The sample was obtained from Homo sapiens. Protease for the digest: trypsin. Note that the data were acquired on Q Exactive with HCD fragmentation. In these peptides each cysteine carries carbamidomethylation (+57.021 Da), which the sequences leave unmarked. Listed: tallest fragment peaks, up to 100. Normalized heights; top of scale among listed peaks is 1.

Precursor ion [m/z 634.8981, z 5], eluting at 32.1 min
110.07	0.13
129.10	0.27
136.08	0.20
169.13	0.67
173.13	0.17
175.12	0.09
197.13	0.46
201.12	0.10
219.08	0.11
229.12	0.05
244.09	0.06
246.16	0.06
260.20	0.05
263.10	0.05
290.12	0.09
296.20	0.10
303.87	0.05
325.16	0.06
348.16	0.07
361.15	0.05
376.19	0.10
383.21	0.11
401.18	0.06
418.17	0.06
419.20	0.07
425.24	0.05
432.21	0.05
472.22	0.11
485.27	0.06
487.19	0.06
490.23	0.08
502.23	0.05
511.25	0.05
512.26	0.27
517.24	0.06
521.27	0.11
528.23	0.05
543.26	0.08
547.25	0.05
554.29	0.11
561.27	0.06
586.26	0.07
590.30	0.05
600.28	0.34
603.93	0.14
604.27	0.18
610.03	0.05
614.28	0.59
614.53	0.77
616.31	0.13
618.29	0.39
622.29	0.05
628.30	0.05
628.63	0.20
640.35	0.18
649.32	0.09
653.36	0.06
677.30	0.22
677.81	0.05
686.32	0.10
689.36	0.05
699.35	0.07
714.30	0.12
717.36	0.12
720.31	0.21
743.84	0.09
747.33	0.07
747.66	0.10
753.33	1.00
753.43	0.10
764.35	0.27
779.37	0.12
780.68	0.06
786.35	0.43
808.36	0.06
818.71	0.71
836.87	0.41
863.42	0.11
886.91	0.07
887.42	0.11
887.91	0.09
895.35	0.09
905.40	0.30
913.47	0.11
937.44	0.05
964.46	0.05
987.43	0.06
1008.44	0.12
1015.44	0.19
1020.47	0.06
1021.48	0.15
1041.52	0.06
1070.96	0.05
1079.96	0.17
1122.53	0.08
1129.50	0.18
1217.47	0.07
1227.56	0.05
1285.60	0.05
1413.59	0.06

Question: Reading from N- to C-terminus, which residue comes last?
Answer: R (arginine).

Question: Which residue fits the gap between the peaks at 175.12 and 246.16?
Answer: Peak-to-peak difference 71.04; matches alanine (A), residue mass 71.04.

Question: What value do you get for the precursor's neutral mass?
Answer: M = (m/z − 1.00728) × 5 = 3169.454 Da.

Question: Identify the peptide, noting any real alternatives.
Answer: SIM[Oxidation]AAAGVPVVEGYHGEDQSDQCLKEHAR (near certain)

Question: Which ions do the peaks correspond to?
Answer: y1+ (175.12), y2+ (246.16), y3+ (383.21), y4+ (512.26), y5+ (640.35), y6+ (753.43), y8+ (1041.52), y8++ (521.27), y10++ (622.29), y11++ (686.32), y12++ (743.84), y13++ (808.36), y14++ (836.87), y15++ (905.40), y15+++ (603.93), y17++ (1015.44), y17+++ (677.30), y18++ (1079.96), y18+++ (720.31), y19+++ (753.33), y20+++ (786.35), y21++ (1227.56), y21+++ (818.71), b2+ (201.12), b3+ (348.16), b4+ (419.20), b5+ (490.23), b6+ (561.27), b7+ (618.29), b8+ (717.36), b22++ (1129.50), y11-NH3++ (677.81), y18-H2O++ (1070.96), b4-H2O+ (401.18), b5-H2O+ (472.22), b6-H2O+ (543.26), b7-CH4SO+ (554.29), b7-H2O+ (600.28), b8-CH4SO+ (653.36), b8-H2O+ (699.35), a2+ (173.13), a7+ (590.30), a8+ (689.36), int. VP-CO (169.13), int. VP (197.13), int. M[Oxidation]A (219.08), int. VE (229.12), int. DQ (244.09), int. M[Oxidation]AA (290.12), int. VPV (296.20), int. M[Oxidation]AAA (361.15), int. PVVE (425.24), int. EGYH (487.19), immonium H (110.07), immonium Y (136.08), y15+++ 13C (604.27)
Likely also present: KGADIMYTGTVDCWRK (3+), giving b5+ (485.27), b6+ (616.31), y4+ (649.32), y5+ (764.35), b7+ (779.37), y6+ (863.42), b9+ (937.44), y7+ (964.46), y8+ (1021.48), y9+ (1122.53), y10+ (1285.60)